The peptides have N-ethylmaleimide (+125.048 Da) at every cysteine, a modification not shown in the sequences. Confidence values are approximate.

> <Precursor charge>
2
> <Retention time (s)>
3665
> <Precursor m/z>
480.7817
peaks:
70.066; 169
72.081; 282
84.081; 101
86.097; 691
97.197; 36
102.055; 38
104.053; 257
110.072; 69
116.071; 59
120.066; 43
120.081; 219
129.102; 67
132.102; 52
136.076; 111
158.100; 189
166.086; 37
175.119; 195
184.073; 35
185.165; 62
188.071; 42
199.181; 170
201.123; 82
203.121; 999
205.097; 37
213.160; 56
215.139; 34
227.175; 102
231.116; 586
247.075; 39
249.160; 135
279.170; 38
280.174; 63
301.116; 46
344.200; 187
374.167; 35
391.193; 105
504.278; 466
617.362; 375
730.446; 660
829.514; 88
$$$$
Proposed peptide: MVLIITDR, probability 0.99
Molecular formula: C42H77N11O12S
Theoretical neutral mass: 959.5474 Da
Matched intensity: 76%
Bonds covered: 6 of 7
Protein: Vacuolar protein sorting-associated protein 13 (vps-13a, Q94010)
Organism: Caenorhabditis elegans
Observed mass: 959.549 Da
Order taken from the database: T6-D7
Assigned peaks: 175.12 = y1; 391.19 = y3; 504.28 = y4; 617.36 = y5; 730.45 = y6; 829.51 = y7; 231.12 = b2; 344.20 = b3; 374.17 = y3-17; 203.12 = a2; 185.17 = internal VL-28; 199.18 = internal LI-28; 213.16 = internal VL; 215.14 = internal IT; 227.18 = internal LI; 72.08 = Imm-V; 86.10 = Imm-L/I; 104.05 = Imm-M

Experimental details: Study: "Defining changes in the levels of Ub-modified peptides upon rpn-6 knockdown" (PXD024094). The sample was taken from Caenorhabditis elegans. Sample conditions: material: whole worms; genotype: wild type; time: day 5 of adulthood; extract: diGly (K-ε-GG) peptide enrichment; treatment: vector RNAi (control). Peptides were generated by digestion with trypsin. Setup: Q Exactive HF, HCD.